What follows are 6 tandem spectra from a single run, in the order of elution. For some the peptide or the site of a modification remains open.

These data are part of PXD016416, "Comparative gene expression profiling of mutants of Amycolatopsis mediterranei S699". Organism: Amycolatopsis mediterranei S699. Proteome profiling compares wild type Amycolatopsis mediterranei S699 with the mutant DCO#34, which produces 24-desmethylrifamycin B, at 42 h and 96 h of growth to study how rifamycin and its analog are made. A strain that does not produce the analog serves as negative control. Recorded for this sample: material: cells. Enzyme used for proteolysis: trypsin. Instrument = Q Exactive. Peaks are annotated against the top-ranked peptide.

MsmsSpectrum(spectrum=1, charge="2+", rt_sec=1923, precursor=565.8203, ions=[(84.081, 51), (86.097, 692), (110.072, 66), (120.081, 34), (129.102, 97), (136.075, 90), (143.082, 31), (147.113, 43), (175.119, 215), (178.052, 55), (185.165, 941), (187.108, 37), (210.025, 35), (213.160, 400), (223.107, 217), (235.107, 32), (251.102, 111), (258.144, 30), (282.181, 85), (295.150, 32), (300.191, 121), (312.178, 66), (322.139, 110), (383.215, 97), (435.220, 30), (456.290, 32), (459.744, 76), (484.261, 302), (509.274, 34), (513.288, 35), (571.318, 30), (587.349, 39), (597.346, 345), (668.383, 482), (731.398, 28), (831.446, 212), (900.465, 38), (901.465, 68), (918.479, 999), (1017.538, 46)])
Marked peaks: 918.48 (y8) | 185.17 (a2) | 86.10 (imm. L/I) | 668.38 (y6) | 213.16 (b2) | 597.35 (y5) | 484.26 (y4) | 223.11 (SY-CO internal) | 175.12 (y1) | 831.45 (y7) | 300.19 (b3) | 251.10 (SY internal) | 322.14 (SYA internal) | 383.22 (y3) | 136.08 (imm. Y) | 282.18 (b3-H2O) | 459.74 (y8²⁺) | 312.18 (y2) | 110.07 (imm. H) | 1017.54 (y9) | 900.47 (y8-H2O) | 187.11 (VS internal) | 509.27 (y9²⁺) | 295.15 (y2-NH3) | 235.11 (YA internal) | 435.22 (SYAL internal)
Peptide candidates:
1) LVSYALTAHR | 99%
PTMs: none
Elemental formula: C51H83N15O14
Mass error: +1.5 ppm
Bonds covered: 9 of 9
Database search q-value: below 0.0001

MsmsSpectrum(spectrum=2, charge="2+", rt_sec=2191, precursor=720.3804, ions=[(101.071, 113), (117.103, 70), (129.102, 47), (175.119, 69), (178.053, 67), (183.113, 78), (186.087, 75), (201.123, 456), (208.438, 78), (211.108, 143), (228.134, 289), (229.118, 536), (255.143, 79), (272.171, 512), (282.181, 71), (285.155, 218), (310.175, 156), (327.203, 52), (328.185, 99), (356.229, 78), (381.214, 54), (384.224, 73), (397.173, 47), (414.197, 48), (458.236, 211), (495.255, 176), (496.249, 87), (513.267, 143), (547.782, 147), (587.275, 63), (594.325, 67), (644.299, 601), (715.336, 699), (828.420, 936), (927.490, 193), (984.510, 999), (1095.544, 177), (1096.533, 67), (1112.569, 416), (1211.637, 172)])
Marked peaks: 984.51 (y10) | 828.42 (y8) | 715.34 (y7) | 644.30 (y6) | 229.12 (b2) | 272.17 (y2) | 201.12 (a2) | 1112.57 (y11) | 228.13 (VQ internal) | 285.16 (VQG internal) | 458.24 (y4) | 927.49 (y9) | 1095.54 (y11-NH3) | 495.26 (b5-H2O) | 1211.64 (y12) | 310.18 (b3-H2O) | 547.78 (y11-H2O²⁺) | 211.11 (b2-H2O) | 513.27 (b5) | 101.07 (imm. Q) | 328.19 (b3) | 255.14 (y2-NH3) | 186.09 (QG internal) | 384.22 (VVQG internal) | 175.12 (y1) | 594.33 (b6-H2O) | 587.28 (y5) | 327.20 (VVQ internal)
Peptide candidates:
1) EVVQGVLAGEGEPR | 99%
PTMs: none
Elemental formula: C61H102N18O22
Mass error: +3.2 ppm
Bonds covered: 11 of 13
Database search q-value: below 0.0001

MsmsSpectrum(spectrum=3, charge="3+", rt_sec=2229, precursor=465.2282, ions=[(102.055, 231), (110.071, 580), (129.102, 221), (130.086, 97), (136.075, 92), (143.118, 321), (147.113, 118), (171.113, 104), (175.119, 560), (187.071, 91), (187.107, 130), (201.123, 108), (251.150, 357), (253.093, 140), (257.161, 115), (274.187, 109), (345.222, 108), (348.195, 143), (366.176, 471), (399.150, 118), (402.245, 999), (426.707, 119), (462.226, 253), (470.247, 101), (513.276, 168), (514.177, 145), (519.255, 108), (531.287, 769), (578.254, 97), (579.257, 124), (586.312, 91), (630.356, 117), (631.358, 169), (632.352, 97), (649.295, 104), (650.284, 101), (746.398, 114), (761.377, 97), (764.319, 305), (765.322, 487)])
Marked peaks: 402.25 (y4) | 531.29 (y5) | 110.07 (imm. H) | 175.12 (y1) | 366.18 (b3) | 251.15 (b2) | 143.12 (AV-CO internal) | 764.32 (b7) | 102.06 (imm. E) | 513.28 (y5-H2O) | 253.09 (HD internal) | 399.15 (DPDA internal) | 630.36 (y6) | 257.16 (y2-NH3) | 274.19 (y2) | 345.22 (y3) | 171.11 (AV internal) | 649.30 (b6) | 578.25 (b5) | 187.07 (DA internal)
Peptide candidates:
1) LHDPDADVEGAVR | 99%
PTMs: none
Elemental formula: C58H92N18O22
Mass error: -0.4 ppm
Bonds covered: 10 of 12
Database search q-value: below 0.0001

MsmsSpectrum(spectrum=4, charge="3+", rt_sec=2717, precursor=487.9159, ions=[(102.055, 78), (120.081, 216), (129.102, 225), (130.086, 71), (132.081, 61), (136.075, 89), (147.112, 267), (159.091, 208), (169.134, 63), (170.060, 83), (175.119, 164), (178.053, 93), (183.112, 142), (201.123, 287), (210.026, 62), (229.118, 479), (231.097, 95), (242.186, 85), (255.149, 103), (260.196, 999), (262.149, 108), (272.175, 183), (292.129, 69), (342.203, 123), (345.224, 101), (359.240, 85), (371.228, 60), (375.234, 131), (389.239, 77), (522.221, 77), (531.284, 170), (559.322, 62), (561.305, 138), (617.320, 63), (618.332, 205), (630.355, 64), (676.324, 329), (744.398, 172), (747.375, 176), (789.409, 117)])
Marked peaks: 744.40 (y7) | 531.28 (y5) | 175.12 (y1) | 231.10 (b2) | 136.08 (imm. Y) | 359.24 (y3) | 102.06 (imm. E) | 522.22 (b4) | 630.36 (y6)
Peptide candidates:
1) TEYQPVNVGDIAR | 90%
PTMs: none
Elemental formula: C63H100N18O22
Mass error: -0.1 ppm
Bonds covered: 7 of 12
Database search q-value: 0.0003

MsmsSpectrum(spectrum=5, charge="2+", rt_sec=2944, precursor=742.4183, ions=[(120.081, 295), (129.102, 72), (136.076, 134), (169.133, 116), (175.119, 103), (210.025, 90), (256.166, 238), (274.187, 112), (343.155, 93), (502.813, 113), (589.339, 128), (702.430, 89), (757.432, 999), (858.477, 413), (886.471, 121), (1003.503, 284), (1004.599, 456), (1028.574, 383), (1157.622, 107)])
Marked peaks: 757.43 (y7) | 858.48 (y8) | 1028.57 (y10) | 120.08 (imm. F) | 256.17 (b3) | 1157.62 (y11) | 175.12 (y1)
Peptide candidates:
1) AALAEGLTPPGFLAR | 90%
PTMs: none
Elemental formula: C68H110N18O19
Mass error: +1.7 ppm
Bonds covered: 6 of 14
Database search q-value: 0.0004

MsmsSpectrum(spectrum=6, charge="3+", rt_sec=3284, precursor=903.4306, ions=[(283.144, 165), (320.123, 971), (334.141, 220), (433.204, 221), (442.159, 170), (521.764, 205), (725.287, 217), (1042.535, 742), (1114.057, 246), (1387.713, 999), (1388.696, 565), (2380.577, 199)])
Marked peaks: 1387.71 (y12) | 320.12 (b3) | 1042.54 (y9) | 334.14 (DFA internal) | 521.76 (y9²⁺) | 442.16 (YYD internal)
Peptide candidates:
1) DGFYYDFAVDKPFTPEDLQALEK | 60%